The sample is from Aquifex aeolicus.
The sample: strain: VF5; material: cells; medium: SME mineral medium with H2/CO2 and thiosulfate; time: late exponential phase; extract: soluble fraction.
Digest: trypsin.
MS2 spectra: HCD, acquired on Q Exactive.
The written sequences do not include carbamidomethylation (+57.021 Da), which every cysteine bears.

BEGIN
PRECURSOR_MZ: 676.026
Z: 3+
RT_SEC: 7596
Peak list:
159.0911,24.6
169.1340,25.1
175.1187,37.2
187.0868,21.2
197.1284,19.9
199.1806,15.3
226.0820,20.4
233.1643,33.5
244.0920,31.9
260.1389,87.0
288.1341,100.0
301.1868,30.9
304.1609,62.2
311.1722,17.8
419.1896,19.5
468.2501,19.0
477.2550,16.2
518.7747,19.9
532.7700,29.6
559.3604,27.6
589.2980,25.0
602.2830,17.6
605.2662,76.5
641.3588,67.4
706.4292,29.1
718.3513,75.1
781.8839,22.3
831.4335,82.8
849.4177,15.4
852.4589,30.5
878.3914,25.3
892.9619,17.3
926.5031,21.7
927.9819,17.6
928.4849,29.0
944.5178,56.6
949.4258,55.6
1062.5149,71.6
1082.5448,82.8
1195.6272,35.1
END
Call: LREELPNTEIILWDER
Est. probability: 0.99
Modifications: none | Elemental formula: C90H144N24O29 | Share of listed intensity explained: 49% | Backbone bonds with an ion: 10 of 15 | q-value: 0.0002 | Protein: Putative pre-16S rRNA nuclease (aq_1498, O67469) | Organism: Aquifex aeolicus | Measured neutral mass: 2025.056 Da | Residues the ladder does not order: L1-L5, P6-N7
Peak labels: 175.1187 is y1, 304.1609 is y2, 419.1896 is y3, 605.2662 is y4, 718.3513 is y5, 831.4335 is y6, 944.5178 is y7, 641.3588 is b5, 852.4589 is b7, 477.2550 is b8++, 1082.5448 is b9, 1195.6272 is b10, 926.5031 is y7-H2O, 468.2501 is b8-H2O++, 532.7700 is b9-H2O++, 159.0911 is Imm-W